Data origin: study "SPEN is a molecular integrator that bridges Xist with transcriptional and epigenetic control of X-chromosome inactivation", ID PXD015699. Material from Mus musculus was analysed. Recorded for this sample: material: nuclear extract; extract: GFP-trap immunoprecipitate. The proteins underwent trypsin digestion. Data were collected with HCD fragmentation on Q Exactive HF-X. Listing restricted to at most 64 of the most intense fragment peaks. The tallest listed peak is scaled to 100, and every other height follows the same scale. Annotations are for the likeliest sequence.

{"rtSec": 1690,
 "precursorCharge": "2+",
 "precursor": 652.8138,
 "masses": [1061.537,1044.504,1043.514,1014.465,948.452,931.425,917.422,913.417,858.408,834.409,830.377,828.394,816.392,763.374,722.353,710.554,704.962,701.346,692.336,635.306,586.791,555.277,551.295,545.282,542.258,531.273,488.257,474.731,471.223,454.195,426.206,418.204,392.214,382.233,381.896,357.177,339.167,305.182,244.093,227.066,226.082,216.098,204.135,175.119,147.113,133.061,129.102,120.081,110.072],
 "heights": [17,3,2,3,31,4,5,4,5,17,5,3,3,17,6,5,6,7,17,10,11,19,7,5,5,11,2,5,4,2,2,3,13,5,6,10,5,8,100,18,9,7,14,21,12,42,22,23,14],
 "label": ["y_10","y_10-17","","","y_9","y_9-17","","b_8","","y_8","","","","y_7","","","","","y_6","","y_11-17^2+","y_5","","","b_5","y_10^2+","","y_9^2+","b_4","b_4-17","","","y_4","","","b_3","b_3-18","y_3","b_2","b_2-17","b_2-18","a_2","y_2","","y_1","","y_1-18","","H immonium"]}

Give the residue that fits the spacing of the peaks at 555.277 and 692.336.
A difference of 137.059 is observed; it matches histidine (H), residue mass 137.059.

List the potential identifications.
DQLNAAHYSTGK (confidence 99%)

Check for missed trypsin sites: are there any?
Zero missed sites.

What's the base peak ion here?
What appears at m/z 244.093 is b_2, namely the first 2 residues (DQ), charge 1+.